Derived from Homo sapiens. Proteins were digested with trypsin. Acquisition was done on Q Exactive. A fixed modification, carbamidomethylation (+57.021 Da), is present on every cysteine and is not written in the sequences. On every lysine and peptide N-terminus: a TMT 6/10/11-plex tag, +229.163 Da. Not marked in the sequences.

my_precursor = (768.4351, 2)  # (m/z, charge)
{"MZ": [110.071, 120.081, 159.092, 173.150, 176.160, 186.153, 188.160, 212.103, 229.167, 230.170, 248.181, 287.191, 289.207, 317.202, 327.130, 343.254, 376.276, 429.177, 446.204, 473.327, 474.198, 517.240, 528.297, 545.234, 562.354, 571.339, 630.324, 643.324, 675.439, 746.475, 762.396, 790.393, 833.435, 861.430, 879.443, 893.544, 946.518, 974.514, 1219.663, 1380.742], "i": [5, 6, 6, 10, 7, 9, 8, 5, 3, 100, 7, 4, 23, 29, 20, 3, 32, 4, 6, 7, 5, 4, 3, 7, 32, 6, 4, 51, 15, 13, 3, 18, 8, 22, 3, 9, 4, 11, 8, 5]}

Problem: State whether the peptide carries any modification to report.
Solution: No.

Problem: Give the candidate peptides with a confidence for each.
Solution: SPNDFALWK
Probability: 99%

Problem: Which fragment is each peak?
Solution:
imm(F): 120.08
imm(W): 159.09
int(PN): 212.10
cleaved tag: 230.17
a1+: 289.21
b1+: 317.20
int(PND): 327.13
y1+: 376.28
int(PNDF): 474.20
b3+: 528.30
int(PNDFA): 545.23
y2+: 562.35
b4+: 643.32
y3+: 675.44
y4+: 746.48
a5+: 762.40
b5+: 790.39
a6+: 833.44
b6+: 861.43
y5+: 893.54
a7+: 946.52
b7+: 974.51
y8+: 1219.66